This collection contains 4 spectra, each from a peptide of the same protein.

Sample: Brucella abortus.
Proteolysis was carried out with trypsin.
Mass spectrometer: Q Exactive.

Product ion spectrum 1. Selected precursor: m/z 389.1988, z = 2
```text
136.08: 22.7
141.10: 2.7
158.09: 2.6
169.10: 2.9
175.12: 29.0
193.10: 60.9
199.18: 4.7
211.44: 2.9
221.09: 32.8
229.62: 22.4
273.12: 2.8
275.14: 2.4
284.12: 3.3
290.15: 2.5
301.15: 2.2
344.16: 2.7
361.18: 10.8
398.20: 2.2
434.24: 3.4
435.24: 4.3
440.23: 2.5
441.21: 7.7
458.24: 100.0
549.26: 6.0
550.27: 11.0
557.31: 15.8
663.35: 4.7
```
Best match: GYVPADR
Posterior probability: 0.99
Other candidates: nothing close
What each peak is: y1 175.12 | y2 290.15 | y3 361.18 | y4 458.24 | y4++ 229.62 | y5 557.31 | b2 221.09 | y1-NH3 158.09 | y2-NH3 273.12 | y3-NH3 344.16 | y4-H2O 440.23 | y4-NH3 441.21 | a2 193.10 | int PA-CO 141.10 | int PA 169.10 | int PAD 284.12 | imm. Y 136.08

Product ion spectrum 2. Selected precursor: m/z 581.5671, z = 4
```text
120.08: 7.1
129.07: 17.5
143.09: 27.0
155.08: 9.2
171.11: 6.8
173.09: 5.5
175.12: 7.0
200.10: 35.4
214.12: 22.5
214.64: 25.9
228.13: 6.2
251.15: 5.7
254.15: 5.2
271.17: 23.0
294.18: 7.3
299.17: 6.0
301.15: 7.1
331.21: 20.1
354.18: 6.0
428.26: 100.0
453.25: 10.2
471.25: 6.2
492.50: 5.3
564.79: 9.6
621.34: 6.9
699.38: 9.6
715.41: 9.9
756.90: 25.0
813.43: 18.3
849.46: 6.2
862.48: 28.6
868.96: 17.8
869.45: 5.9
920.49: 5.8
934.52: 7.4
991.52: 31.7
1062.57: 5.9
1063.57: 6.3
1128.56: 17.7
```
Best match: GAAVTAVQIDGVLHEFSSIPGVR
Posterior probability: 0.99
Other candidates: nothing close
What each peak is: y1 175.12 | y3 331.21 | y4 428.26 | y4++ 214.64 | y7 715.41 | y8 862.48 | y9 991.52 | y10++ 564.79 | y11++ 621.34 | y13++ 699.38 | y14++ 756.90 | y15++ 813.43 | y20++ 1062.57 | b2 129.07 | b3 200.10 | b4 299.17 | b6 471.25 | y16-NH3++ 868.96 | b6-H2O 453.25 | int PG 155.08 | int AV 171.11 | int TA 173.09 | int VQ 228.13 | int LH 251.15 | int PGV 254.15 | imm. F 120.08

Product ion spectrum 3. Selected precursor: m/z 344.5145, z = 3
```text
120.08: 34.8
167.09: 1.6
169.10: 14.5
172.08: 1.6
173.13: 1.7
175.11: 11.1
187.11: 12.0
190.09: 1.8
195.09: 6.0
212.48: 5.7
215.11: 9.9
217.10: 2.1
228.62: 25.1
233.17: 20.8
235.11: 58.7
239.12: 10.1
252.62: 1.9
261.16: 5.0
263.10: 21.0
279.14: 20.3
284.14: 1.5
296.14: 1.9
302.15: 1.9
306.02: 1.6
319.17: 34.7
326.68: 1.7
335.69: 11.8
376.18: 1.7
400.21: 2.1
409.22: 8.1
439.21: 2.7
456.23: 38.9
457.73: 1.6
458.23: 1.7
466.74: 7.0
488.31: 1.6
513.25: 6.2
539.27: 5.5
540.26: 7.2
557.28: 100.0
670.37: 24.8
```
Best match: VDFITHGSR
Posterior probability: 0.99
Other candidates: nothing close
What each peak is: y3 319.17 | y4 456.23 | y4++ 228.62 | y5 557.28 | y5++ 279.14 | y6 670.37 | y6++ 335.69 | y7++ 409.22 | y8++ 466.74 | y3-NH3 302.15 | y4-NH3 439.21 | y5-H2O 539.27 | y5-NH3 540.26 | y6-H2O++ 326.68 | y7-H2O++ 400.21 | y8-H2O++ 457.73 | a2 187.11 | int HG-CO 167.09 | int HG 195.09 | int FI-CO 233.17 | int DF-CO 235.11 | int TH 239.12 | int FI 261.16 | int DF 263.10 | int THG 296.14 | imm. F 120.08 | y8-H2O++ M+1 458.23

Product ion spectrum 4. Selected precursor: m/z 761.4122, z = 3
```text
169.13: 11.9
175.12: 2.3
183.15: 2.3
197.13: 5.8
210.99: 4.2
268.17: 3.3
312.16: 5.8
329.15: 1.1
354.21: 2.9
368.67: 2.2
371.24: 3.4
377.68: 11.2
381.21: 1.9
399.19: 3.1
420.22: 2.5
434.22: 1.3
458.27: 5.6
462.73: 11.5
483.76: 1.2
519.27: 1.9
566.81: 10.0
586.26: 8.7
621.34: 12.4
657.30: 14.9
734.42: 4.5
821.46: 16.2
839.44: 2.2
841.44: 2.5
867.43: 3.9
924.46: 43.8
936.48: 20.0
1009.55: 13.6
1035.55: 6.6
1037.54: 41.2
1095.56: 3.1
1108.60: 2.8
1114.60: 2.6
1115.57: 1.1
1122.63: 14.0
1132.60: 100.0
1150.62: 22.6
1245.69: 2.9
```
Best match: NRAEDAPIGLIPVDSLYSPVR
Posterior probability: 0.99
Other candidates: nothing close
What each peak is: y1 175.12 | y3 371.24 | y4 458.27 | y5 621.34 | y6 734.42 | y7 821.46 | y8 936.48 | y9 1035.55 | y10 1132.60 | y10++ 566.81 | y11 1245.69 | b5 586.26 | b6 657.30 | b6++ 329.15 | b7++ 377.68 | b8 867.43 | b8++ 434.22 | b9 924.46 | b9++ 462.73 | b10 1037.54 | b10++ 519.27 | b11 1150.62 | y3-NH3 354.21 | y10-H2O 1114.60 | y10-NH3 1115.57 | b7-H2O++ 368.67 | a8 839.44 | a10 1009.55 | a11 1122.63 | int PV-CO 169.13 | int PV 197.13 | int PIG 268.17 | int PVD 312.16 | int PVDS 399.19

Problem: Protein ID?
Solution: DNA-directed RNA polymerase subunit alpha (rpoA, Q57CT2).

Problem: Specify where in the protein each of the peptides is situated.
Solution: VDFITHGSR (15-23), GAAVTAVQIDGVLHEFSSIPGVR (55-77), GYVPADR (152-158), NRAEDAPIGLIPVDSLYSPVR (159-179).

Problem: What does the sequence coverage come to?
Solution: Coverage 18% (60/337 residues).